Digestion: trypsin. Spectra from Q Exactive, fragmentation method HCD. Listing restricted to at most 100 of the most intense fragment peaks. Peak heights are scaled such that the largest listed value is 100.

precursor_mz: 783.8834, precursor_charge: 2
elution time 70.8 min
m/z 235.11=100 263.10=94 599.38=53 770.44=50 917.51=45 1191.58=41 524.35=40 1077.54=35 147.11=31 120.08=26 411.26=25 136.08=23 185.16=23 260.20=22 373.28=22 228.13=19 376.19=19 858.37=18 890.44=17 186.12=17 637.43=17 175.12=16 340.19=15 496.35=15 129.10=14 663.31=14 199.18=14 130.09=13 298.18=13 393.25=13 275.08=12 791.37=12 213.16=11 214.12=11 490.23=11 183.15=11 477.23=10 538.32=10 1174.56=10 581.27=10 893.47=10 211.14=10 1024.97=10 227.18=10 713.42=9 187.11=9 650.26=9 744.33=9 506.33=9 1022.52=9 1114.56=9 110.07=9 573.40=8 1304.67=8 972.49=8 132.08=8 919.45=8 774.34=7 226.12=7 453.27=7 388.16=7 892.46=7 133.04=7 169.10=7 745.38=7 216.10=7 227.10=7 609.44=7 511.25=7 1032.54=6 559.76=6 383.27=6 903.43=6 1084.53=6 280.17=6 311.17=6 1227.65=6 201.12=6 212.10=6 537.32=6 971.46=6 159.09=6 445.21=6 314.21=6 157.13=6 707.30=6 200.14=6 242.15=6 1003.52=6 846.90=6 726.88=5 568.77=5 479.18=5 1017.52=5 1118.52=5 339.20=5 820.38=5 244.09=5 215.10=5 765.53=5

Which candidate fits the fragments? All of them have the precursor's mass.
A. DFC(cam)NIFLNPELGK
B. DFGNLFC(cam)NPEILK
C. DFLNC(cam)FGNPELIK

C fits best. How many b and y ions does each candidate match? 6 for A, 7 for B and 14 for C.

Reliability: 0.99
Fragment ions:
147.11: y1
260.20: y2
373.28: y3
599.38: y5
713.42: y6
770.44: y7
917.51: y8
1077.54: y9
1191.58: y10
1304.67: y11
263.10: b2
376.19: b3
490.23: b4
650.26: b5
129.10: y1-H2O
130.09: y1-NH3
1174.56: y10-NH3
235.11: a2
199.18: int LI-CO
200.14: int LN-CO
212.10: int NP
227.10: int PE
227.18: int LI
228.13: int LN
275.08: int NC(cam)
340.19: int PEL
388.16: int LNC(cam)
453.27: int PELI
120.08: imm F
133.04: imm C(cam)